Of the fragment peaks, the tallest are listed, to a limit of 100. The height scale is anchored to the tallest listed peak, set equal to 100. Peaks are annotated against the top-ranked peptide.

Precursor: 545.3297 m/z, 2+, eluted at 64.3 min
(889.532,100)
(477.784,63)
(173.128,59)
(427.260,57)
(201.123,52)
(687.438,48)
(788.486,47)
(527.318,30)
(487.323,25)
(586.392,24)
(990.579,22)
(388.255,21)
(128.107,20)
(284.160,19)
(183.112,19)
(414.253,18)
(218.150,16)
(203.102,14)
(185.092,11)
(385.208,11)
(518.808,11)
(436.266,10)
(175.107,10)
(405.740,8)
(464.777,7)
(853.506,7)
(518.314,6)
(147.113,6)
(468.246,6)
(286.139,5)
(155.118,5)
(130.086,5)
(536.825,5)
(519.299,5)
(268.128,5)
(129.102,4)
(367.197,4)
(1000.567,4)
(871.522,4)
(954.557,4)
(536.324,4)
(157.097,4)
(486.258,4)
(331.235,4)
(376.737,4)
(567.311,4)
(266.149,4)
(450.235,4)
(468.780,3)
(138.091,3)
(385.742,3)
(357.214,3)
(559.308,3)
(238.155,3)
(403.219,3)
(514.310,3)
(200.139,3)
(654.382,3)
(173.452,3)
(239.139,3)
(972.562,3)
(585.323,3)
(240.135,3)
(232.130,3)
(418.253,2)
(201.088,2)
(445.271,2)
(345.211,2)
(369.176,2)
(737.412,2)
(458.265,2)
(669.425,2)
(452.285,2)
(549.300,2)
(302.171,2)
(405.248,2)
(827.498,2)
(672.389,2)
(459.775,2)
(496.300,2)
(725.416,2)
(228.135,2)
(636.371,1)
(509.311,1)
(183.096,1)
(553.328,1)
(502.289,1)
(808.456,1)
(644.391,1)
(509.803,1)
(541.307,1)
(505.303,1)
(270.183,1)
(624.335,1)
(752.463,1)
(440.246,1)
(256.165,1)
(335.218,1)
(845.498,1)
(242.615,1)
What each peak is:
m/z 147.113: y1 +K
m/z 218.150: y2 +A
m/z 331.235: y3 +I
m/z 388.255: y4 +G
m/z 487.323: y5 +V
m/z 586.392: y6 +V
m/z 687.438: y7 +T
m/z 788.486: y8 +T
m/z 889.532: y9 +T
m/z 445.271: y9^2
m/z 990.579: y10 +T
m/z 201.123: b2 +VT
m/z 302.171: b3 +T
m/z 403.219: b4 +T
m/z 129.102: y1-H2O
m/z 130.086: y1-NH3
m/z 200.139: y2-H2O
m/z 669.425: y7-H2O
m/z 335.218: y7-H2O^2
m/z 385.742: y8-H2O^2
m/z 871.522: y9-H2O
m/z 436.266: y9-H2O^2
m/z 183.112: b2-H2O
m/z 284.160: b3-H2O
m/z 385.208: b4-H2O
m/z 486.258: b5-H2O
m/z 585.323: b6-H2O
m/z 173.128: a2
m/z 536.324: parent-H2O^2
m/z 157.097: internal VG
m/z 175.107: internal TT-CO
m/z 185.092: internal TT-H2O
m/z 203.102: internal TT
m/z 256.165: internal VVG
m/z 270.183: internal VGI
m/z 357.214: internal TVVG
m/z 536.825: parent-H2O^2 isotope
Suggested sequence: VTTTTVVGIAK [0.99]
Formula: C48H88N12O16
Monoisotopic mass: 1088.6441 Da
Precursor error: +0.7 ppm
Share of listed intensity explained: 61%
Bond coverage: 10 of 10
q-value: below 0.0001
Protein: ABC transporter, solute-binding protein (CLOSTASPAR_01591, C0CX70)
Organism: [Clostridium] asparagiforme
Order taken from the database: none

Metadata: Conditions of this sample: material: cell lysate; treatment: vehicle (DMSO); time: 4 h. enzyme=trypsin. The instrument was Orbitrap Fusion.